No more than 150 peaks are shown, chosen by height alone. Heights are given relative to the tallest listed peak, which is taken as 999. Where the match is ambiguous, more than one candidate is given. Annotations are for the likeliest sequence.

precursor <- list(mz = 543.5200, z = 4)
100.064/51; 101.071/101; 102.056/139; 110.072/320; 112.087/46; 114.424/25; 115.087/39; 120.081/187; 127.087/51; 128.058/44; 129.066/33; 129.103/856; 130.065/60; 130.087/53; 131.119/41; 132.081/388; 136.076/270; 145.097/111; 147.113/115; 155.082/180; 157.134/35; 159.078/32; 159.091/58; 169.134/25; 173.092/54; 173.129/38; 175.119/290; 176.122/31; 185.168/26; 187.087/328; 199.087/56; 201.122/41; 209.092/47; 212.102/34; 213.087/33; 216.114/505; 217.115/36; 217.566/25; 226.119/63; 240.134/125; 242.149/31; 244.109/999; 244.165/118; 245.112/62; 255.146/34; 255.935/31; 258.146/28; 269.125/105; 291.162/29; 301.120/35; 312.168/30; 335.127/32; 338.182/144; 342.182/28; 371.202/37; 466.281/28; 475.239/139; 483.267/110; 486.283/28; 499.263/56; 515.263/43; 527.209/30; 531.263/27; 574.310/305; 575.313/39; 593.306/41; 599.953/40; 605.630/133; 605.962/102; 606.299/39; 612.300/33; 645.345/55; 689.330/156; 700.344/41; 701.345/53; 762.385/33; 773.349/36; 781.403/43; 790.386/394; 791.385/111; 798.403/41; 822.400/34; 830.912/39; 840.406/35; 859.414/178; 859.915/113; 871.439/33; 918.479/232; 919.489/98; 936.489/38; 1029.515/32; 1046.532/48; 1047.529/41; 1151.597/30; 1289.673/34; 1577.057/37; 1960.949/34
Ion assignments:
m/z 175.119: y1 +R
m/z 338.182: y2 +Y
m/z 475.239: y3 +H
m/z 574.310: y4 +V
m/z 689.330: y5 +D
m/z 790.386: y6 +T
m/z 918.479: y7 +K
m/z 1046.532: y8 +Q
m/z 830.912: y13²⁺
m/z 859.414: y14²⁺ +G
m/z 605.630: y15³⁺ +P
m/z 244.109: b2 +GW
m/z 773.349: y6-NH3
m/z 1029.515: y8-NH3
m/z 515.263: y8-NH3²⁺
m/z 822.400: y13-NH3²⁺
m/z 840.406: b15-NH3²⁺
m/z 216.114: a2
m/z 127.087: int. PG-CO
m/z 155.082: int. PG
m/z 269.125: int. PGN
m/z 371.202: int. NKQ
m/z 527.209: int. PGNEE
m/z 101.071: imm Q
m/z 102.056: imm E
m/z 110.072: imm H
m/z 112.087: imm R-NH3
m/z 136.076: imm Y
m/z 159.091: imm W
m/z 176.122: y1 13C
m/z 217.115: a2 13C
m/z 245.112: b2 13C
m/z 575.313: y4 13C
m/z 605.962: y15³⁺ 13C
m/z 606.299: y15³⁺ 13C2
m/z 791.385: y6 13C
m/z 859.915: y14²⁺ 13C
m/z 919.489: y7 13C
m/z 1047.529: y8 13C
Leading candidate: GWIPGNEENKQKTDVHYR
Certainty: confident
Mods: none; Chemical formula: C95H143N29O30; Monoisotopic mass: 2170.0556 Da; Intensity explained: 58%; Backbone bonds with an ion: 12 of 17; Species: Homo sapiens

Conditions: The sample comes from Homo sapiens. The study maps proteome changes in primary human peripheral blood mononuclear cells upon inflammatory stimulation and subsequent dexamethasone treatment. This dataset holds the cytoplasmic protein fraction of untreated control cells from three donors, each analysed as four subsamples with two runs each. Recorded for this sample: material: peripheral blood mononuclear cells; treatment: untreated control; extract: cytoplasmic proteins; method: LC-MS/MS, Q Exactive. Digestion of the proteins employed trypsin. Note that fragmentation was by HCD.